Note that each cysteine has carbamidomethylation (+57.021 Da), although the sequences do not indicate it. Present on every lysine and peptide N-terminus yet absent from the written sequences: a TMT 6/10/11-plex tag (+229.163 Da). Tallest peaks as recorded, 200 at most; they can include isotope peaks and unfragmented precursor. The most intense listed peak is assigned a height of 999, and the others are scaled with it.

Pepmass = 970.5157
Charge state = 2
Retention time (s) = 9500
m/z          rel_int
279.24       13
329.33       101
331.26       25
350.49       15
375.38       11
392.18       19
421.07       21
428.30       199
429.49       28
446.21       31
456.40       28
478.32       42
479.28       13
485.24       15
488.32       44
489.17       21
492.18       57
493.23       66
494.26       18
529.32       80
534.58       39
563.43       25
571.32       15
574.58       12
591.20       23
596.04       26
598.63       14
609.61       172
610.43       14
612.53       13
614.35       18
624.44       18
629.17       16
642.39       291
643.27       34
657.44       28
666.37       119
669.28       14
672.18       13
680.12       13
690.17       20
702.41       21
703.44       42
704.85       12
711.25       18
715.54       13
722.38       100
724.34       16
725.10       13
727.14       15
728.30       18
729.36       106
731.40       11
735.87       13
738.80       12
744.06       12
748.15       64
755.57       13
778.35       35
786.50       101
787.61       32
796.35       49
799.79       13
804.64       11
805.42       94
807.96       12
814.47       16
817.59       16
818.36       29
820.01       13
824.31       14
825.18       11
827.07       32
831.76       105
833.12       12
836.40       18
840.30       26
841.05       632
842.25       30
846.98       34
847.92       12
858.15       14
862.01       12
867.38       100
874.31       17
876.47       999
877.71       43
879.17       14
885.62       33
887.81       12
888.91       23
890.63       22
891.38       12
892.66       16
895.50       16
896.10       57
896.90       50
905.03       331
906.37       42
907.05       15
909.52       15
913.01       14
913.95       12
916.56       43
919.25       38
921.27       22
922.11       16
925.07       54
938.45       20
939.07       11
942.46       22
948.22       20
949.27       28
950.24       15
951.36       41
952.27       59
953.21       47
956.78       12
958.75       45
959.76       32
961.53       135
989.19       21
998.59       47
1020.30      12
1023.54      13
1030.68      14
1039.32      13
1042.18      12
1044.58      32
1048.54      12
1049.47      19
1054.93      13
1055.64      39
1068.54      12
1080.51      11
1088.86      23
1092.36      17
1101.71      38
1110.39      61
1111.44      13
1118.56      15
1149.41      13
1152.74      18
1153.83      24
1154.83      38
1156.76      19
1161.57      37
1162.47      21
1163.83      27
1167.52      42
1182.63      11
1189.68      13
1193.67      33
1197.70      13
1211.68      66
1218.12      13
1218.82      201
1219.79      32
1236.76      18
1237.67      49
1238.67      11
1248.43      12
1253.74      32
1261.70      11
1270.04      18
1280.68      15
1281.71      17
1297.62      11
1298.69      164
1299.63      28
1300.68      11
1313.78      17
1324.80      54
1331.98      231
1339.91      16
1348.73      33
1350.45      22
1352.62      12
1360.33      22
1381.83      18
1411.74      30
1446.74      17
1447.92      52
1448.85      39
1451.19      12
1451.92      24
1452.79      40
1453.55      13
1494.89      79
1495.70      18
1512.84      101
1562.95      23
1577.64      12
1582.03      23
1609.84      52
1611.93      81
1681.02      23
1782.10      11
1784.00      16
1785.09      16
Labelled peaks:
- 331.26: y4+
- 446.21: y5+
- 609.61: y6+
- 722.38: y7+
- 885.62: y8+
- 942.46: y9+
- 1211.68: y12+
- 1298.69: y13+
- 1411.74: y14+
- 1512.84: y15+
- 1611.93: y16+
- 329.33: b1+
- 428.30: b2+
- 529.32: b3+
- 642.39: b4+
- 729.36: b5+
- 786.50: b6+
- 998.59: b8+
- 1055.64: b9+
- 1218.82: b10+
- 1331.98: b11+
- 1609.84: b13+
- 1681.02: b14+
- 867.38: y8-H2O+
- 1193.67: y12-H2O+
- 961.53: precursor-H2O++
- 429.49: b2+ 13C
- 610.43: y6+ 13C
- 643.27: b4+ 13C
- 787.61: b6+ 13C
- 1219.79: b10+ 13C
- 1299.63: y13+ 13C
Possible sequences:
  VVTISGPDGYIYDAAGL	very strong
Modified residues: only the fixed ones
Elemental formula: C86[13C]4H139N18[15N]O28
Calculated monoisotopic mass: 1939.0141 Da
Precursor mass error: +1.4 ppm
Intensity explained: 31%
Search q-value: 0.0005
Taxon: Paratrimastix pyriformis
Precursor neutral mass: 1939.017 Da
Specificity: one end was not made by the enzyme
Stretches of unproven order: P7-D8, A15-L17

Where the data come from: The sample was taken from Paratrimastix pyriformis. Conditions of this sample: material: cells; tmt channels: differential centrifugation subcellular fractions (LOPIT). Cleavage enzyme: trypsin. The peptide ions were fragmented by CID; the mass spectrometer was Orbitrap Fusion. The fragment scans are low resolution (about ±0.5 m/z).